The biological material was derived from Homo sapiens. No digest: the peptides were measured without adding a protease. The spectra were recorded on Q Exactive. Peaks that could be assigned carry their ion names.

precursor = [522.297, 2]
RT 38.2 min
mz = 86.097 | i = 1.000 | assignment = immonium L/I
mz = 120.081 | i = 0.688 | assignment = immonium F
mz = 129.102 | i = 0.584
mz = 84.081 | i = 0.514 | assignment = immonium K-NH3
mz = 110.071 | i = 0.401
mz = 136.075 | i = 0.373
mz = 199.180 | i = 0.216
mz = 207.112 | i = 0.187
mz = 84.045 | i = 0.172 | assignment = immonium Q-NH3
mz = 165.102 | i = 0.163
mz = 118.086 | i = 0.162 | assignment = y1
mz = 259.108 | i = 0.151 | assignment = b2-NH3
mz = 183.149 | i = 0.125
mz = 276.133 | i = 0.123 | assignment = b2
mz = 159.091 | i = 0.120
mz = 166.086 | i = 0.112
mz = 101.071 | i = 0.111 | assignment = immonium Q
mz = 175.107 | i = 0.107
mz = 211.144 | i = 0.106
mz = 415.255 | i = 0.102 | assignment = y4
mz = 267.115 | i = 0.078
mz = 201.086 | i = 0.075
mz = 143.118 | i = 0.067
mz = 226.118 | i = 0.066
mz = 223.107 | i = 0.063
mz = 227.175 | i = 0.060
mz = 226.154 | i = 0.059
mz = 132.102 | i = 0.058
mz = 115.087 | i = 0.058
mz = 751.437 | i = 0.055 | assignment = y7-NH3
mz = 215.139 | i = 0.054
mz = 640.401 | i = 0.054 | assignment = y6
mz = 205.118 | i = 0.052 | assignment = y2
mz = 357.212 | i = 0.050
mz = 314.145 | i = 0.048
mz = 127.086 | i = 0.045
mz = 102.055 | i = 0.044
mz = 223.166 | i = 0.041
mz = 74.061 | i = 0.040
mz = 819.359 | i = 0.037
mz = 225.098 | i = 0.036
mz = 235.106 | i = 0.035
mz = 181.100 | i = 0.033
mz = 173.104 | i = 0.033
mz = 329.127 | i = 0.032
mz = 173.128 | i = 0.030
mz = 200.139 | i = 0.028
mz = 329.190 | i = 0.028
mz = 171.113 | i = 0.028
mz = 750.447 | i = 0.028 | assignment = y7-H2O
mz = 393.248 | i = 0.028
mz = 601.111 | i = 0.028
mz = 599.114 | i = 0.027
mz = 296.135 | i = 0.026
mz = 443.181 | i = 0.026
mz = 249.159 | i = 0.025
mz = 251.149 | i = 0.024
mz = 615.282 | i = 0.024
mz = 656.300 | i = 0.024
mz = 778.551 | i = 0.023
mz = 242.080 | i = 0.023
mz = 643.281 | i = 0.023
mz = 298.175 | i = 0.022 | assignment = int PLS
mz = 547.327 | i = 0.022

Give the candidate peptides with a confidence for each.
FQQPKPLSV (confidence 98%)

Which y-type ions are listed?
y1, y2, y4 and y6.

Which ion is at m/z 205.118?
m/z 205.118 is y2: the last 2 residues (SV), charge 1+.

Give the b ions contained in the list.
b2.